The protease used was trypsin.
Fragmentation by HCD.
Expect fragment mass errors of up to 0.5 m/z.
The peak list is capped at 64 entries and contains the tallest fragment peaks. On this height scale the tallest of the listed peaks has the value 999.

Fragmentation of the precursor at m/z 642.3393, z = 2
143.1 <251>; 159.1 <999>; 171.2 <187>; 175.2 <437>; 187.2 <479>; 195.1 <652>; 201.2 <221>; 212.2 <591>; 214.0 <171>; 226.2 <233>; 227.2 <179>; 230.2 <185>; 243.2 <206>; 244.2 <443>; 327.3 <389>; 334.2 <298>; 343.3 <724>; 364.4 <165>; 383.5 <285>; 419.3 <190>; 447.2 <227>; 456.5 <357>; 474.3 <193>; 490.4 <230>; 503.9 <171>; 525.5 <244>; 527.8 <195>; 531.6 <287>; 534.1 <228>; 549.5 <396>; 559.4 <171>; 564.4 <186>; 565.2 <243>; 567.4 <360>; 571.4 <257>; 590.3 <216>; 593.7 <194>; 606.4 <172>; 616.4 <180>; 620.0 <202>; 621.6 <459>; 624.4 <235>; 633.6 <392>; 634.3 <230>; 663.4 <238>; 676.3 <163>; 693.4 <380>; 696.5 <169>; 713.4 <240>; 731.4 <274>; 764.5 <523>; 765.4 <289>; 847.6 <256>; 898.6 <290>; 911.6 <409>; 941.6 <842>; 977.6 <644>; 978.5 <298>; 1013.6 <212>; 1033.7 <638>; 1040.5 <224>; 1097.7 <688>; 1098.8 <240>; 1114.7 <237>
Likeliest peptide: ERVNVDLDAPR
Match confidence: 85%
Mods: none
Chemical formula: C53H90N18O19
Monoisotopic mass: 1282.6630 Da
Mass error: +0.8 ppm
Matched intensity: 15%
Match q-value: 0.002
From protein: Uncharacterized protein (DR_2009, Q9RSW2)
Position in protein: 70-80
Residues whose order the peaks leave open: E1-D6, L7-D8, A9-P10
Annotated peaks:
ion	m/z
y1	175.2
y3	343.3
y5	571.4
prec-H2O^2	633.6
b6-NH3	696.5
b6	713.4
b8	941.6